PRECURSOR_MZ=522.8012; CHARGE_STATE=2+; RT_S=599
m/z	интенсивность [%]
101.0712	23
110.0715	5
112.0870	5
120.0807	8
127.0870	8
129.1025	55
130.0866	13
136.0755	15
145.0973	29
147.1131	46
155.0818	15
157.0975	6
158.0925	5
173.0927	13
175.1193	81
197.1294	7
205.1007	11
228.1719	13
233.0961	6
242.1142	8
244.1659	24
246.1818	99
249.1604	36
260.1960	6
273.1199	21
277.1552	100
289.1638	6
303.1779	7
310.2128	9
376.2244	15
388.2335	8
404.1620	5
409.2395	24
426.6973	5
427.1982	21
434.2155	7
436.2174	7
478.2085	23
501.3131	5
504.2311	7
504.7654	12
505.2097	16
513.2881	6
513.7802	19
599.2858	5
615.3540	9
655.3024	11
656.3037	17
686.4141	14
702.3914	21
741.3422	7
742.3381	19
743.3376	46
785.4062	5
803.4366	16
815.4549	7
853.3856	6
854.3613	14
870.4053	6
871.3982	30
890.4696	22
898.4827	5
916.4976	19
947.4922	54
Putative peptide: KTEPVTELK (0.80)
Measured neutral mass: 1043.588 Da
Labelled peaks:
147.1131: y1
260.1960: y2
686.4141: y6
815.4549: y7
916.4976: y8
785.4062: b7
898.4827: b8
129.1025: y1-18
130.0866: y1-17

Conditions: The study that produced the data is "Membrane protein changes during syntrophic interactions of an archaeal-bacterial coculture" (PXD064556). Species listed for the study: Nitratidesulfovibrio vulgaris str. Hildenborough and Methanococcus maripaludis S2. Sample conditions: treatment: monoculture; material: whole cells; medium: CCMA medium, anaerobic, 37 °C; time: stationary phase. The peptides come from proteins digested with trypsin. Spectra from Orbitrap Exploris 480, fragmentation method HCD.